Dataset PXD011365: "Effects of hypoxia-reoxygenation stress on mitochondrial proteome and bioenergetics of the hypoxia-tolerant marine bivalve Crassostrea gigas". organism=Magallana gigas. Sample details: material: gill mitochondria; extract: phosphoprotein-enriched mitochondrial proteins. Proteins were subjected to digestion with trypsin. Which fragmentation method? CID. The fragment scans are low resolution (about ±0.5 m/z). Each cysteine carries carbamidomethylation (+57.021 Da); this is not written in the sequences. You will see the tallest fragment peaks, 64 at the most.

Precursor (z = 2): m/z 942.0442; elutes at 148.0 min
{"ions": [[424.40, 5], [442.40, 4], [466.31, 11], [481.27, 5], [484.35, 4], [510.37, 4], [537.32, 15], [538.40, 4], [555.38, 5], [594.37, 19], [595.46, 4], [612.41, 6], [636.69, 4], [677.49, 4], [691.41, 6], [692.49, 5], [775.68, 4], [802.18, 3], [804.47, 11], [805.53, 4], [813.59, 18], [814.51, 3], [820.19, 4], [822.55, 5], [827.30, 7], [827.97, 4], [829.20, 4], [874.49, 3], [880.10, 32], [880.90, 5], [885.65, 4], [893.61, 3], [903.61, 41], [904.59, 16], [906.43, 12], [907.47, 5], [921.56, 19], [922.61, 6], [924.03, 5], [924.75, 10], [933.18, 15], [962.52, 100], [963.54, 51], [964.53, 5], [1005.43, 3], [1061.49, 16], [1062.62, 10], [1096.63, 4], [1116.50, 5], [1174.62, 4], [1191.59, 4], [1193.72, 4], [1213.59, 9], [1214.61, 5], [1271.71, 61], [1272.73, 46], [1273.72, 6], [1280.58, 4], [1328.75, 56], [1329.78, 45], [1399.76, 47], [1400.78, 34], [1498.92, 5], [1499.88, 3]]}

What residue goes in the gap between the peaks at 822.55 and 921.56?
Between the peaks lies a gap of 99.01, matching valine (V), for which the residue mass is 99.07.

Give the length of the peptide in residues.
Number of residues: 17.

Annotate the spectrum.
* 962.52 = y7
* 1061.49 = y8 +V
* 1174.62 = y9 +L
* 1271.71 = y10 +P
* 1328.75 = y11 +G
* 1399.76 = y12 +A
* 1498.92 = y13 +V
* 885.65 = y16++ +IGT
* 484.35 = b5
* 555.38 = b6 +A
* 612.41 = b7 +G
* 822.55 = b9 +PL
* 921.56 = b10 +V
* 466.31 = b5-H2O
* 537.32 = b6-H2O
* 594.37 = b7-H2O
* 691.41 = b8-H2O
* 804.47 = b9-H2O
* 903.61 = b10-H2O
* 893.61 = a10
* 933.18 = precursor-H2O++
* 538.40 = b6-H2O iso1
* 595.46 = b7-H2O iso1
* 805.53 = b9-H2O iso1
* 904.59 = b10-H2O iso1
* 922.61 = b10 iso1
* 963.54 = y7 iso1
* 1062.62 = y8 iso1
* 1272.73 = y10 iso1
* 1329.78 = y11 iso1
* 1400.78 = y12 iso1
* 1499.88 = y13 iso1

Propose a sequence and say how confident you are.
LIGTVAGPLVPYWELVR (confidence 99%)

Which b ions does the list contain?
b5, b6, b7, b9 and b10.

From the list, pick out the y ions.
y7, y8, y9, y10, y11, y12, y13 and y16.

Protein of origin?
sphinganine-1-phosphate aldolase (A0A8W8JTJ1), residues 4 to 20 (shared; other genes: 1).

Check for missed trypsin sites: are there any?
None present.